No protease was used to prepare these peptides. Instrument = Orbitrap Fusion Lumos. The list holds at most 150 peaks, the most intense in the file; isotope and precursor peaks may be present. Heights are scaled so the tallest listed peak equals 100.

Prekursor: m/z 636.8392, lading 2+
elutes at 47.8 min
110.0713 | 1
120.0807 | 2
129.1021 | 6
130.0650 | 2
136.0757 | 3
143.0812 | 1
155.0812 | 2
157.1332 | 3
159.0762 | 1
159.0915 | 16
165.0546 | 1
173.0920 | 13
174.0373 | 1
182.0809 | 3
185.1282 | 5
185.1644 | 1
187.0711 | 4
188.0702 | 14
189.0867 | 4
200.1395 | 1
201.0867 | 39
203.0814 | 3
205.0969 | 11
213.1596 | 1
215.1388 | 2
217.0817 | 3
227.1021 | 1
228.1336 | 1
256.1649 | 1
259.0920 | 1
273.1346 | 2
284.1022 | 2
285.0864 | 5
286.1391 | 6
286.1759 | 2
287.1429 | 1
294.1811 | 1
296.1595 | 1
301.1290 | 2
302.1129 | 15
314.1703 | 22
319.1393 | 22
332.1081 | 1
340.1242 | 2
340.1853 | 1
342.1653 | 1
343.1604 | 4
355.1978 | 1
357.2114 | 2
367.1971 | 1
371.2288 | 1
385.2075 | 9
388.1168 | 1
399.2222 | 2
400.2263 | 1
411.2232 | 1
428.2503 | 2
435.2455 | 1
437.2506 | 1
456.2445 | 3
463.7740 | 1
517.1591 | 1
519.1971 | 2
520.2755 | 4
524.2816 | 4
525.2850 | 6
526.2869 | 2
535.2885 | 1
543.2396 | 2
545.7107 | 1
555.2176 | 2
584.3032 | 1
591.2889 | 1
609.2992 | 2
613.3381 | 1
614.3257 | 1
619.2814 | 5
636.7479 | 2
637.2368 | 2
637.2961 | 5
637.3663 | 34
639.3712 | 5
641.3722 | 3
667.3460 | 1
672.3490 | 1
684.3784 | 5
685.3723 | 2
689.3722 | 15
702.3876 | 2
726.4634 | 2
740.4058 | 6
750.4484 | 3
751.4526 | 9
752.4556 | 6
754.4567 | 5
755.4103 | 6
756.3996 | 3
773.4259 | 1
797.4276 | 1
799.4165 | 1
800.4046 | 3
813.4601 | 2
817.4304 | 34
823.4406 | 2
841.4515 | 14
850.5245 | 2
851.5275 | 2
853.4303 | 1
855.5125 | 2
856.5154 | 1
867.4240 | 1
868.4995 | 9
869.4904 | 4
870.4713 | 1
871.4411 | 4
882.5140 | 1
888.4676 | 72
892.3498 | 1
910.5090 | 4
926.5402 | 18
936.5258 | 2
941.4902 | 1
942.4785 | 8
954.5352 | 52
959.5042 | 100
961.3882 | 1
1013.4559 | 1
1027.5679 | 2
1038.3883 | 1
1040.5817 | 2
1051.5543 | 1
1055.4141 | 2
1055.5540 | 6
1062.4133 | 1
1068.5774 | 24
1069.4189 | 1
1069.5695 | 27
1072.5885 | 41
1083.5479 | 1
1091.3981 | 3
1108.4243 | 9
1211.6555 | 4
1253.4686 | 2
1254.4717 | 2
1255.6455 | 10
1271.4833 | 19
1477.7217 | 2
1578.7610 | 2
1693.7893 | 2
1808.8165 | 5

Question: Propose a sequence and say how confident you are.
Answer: AEIAAQRTINW - 0.99

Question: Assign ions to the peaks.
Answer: y8 = 959.50, y7 = 888.47, b9 = 954.54, y9 = 1072.59, b2 = 201.09, y6 = 817.43, b10 = 1068.58, b3 = 314.17, y2 = 319.14, a9 = 926.54, Imm-W = 159.09, y2-NH3 = 302.11, y5 = 689.37, b8 = 841.45, a2 = 173.09, y1 = 205.10, b4 = 385.21, y8-NH3 = 942.48, y9-NH3 = 1055.55, b7 = 740.41, internal IA = 185.13, y7-NH3 = 871.44, b5 = 456.24, y6-NH3 = 800.40, internal IA-CO = 157.13, a5 = 428.25, a10 = 1040.58, a3 = 286.18, internal TI = 215.14, a4 = 357.21, y2-H2O = 301.13, b8-H2O = 823.44, b9-H2O = 936.53, a8 = 813.46, internal IAA = 256.16, b10-NH3 = 1051.55, y6-H2O = 799.42, internal IN = 228.13, b3-H2O = 296.16, internal AA = 143.08, y8-H2O = 941.49, internal IN-CO = 200.14, b6 = 584.30, y5-NH3 = 672.35, b4-H2O = 367.20

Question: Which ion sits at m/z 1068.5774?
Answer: The ion observed at m/z 1068.5774 is b10. It represents the first 10 residues (AEIAAQRTIN), charge 1+.